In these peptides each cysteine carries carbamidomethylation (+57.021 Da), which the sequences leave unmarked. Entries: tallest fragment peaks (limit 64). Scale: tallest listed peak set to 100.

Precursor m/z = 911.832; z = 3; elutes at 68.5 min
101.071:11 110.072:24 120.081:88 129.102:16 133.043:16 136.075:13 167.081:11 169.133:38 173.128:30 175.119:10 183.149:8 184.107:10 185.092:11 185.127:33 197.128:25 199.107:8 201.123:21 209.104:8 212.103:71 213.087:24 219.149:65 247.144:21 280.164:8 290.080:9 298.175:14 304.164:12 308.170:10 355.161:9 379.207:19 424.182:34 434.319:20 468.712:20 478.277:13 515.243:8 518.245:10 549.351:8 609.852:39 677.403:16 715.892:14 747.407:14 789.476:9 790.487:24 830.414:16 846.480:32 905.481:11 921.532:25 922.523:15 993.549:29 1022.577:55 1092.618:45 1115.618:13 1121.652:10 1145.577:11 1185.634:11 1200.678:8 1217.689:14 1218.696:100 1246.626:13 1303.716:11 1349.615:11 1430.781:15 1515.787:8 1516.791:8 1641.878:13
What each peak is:
| m/z | ion |
|---|---|
| 185.127 | y1 |
| 434.319 | y3 |
| 549.351 | y4 |
| 677.403 | y5 |
| 790.487 | y6 |
| 921.532 | y7 |
| 1022.577 | y8 |
| 1121.652 | y9 |
| 1218.696 | y10 |
| 609.852 | y10 2+ |
| 1430.781 | y12 |
| 715.892 | y12 2+ |
| 1641.878 | y14 |
| 247.144 | b2 |
| 304.164 | b3 |
| 922.523 | b9 |
| 993.549 | b10 |
| 1092.618 | b11 |
| 1303.716 | b13 |
| 1515.787 | b15 |
| 1200.678 | y10-H2O |
| 219.149 | a2 |
| 169.133 | internal VP-CO |
| 173.128 | internal VT-CO |
| 184.107 | internal PN-CO |
| 185.092 | internal PD-CO |
| 197.128 | internal VP |
| 199.107 | internal PT |
| 201.123 | internal VT |
| 209.104 | internal AH |
| 212.103 | internal PN |
| 213.087 | internal PD |
| 280.164 | internal PVT-H2O |
| 298.175 | internal PVT |
| 308.170 | internal VAH |
| 379.207 | internal VAHA |
| 424.182 | internal PNPD |
| 101.071 | imm(Q) |
| 110.072 | imm(H) |
| 120.081 | imm(F) |
| 1516.791 | b15 isotope |
Sequence: VFGPTIVAHAVPNPDPVTMLQDIK(+8.01)R(+10.01) (prob. 99%)
PTMs: a heavy SILAC label on K24 and a heavy SILAC label on R25
Matched intensity: 78%
Source protein: Rac GTPase-activating protein 1 (RACGAP1, Q9H0H5)
Position in protein: 499-523
Taxon: Homo sapiens
Residues whose order the peaks leave open: V1-F2, P4-H9, P12-N13, P14-D15, I23-K24

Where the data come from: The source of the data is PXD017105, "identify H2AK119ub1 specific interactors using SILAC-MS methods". Sample species: Homo sapiens. Recorded for this sample: strain: HEK293T; material: nuclear extract pull-down; extract: mononucleosome pull-down, in-gel digest; bait: H2AK119ub1 mononucleosome and unmodified H2A mononucleosome mixed. For digestion, trypsin was used. Fragmentation by HCD; spectra measured on Q Exactive.